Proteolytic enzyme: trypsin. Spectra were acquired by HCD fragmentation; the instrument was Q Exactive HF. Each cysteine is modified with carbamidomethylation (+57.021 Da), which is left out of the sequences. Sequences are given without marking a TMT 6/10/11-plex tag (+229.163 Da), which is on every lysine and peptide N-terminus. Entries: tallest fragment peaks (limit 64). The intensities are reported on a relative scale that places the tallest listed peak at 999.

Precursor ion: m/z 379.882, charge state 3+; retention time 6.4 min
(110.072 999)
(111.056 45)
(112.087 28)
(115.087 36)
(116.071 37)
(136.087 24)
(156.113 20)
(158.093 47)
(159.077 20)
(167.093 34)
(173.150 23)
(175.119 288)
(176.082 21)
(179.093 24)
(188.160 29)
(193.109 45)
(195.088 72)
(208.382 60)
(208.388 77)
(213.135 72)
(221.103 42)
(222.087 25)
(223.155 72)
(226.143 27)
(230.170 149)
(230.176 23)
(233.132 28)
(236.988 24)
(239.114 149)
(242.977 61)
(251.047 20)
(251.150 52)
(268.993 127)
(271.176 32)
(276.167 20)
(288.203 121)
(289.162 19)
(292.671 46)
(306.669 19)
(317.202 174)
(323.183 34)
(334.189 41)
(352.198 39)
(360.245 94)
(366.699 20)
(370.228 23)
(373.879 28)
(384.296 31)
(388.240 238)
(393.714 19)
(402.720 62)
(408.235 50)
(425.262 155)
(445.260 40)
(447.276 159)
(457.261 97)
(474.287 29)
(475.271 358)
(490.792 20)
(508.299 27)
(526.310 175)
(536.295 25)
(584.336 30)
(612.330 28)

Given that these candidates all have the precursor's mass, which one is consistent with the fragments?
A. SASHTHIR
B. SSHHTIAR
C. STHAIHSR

A (SASHTHIR). The number of matched b and y ions is 10 for A, 2 for B and 2 for C.

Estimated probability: 0.99
Fragment annotation: 110.072 [imm(H)]; 112.087 [imm(R-NH3)]; 158.093 [y1-NH3]; 159.077 [AS internal]; 175.119 [y1]; 213.135 [y3++]; 221.103 [HT-H2O internal]; 223.155 [HI-CO internal]; 230.170 [tag ion]; 239.114 [HT internal]; 251.150 [HI internal]; 271.176 [y2-NH3]; 288.203 [y2]; 306.669 [b4++]; 317.202 [b1]; 323.183 [y5-H2O++]; 334.189 [THI-H2O internal]; 352.198 [THI internal]; 360.245 [a2]; 366.699 [y6-H2O++]; 370.228 [b2-H2O]; 373.879 [p-H2O+++]; 388.240 [b2]; 408.235 [y3-NH3]; 425.262 [y3]; 447.276 [a3]; 457.261 [b3-H2O]; 475.271 [b3]; 508.299 [y4-H2O]; 526.310 [y4]; 584.336 [a4]; 612.330 [b4]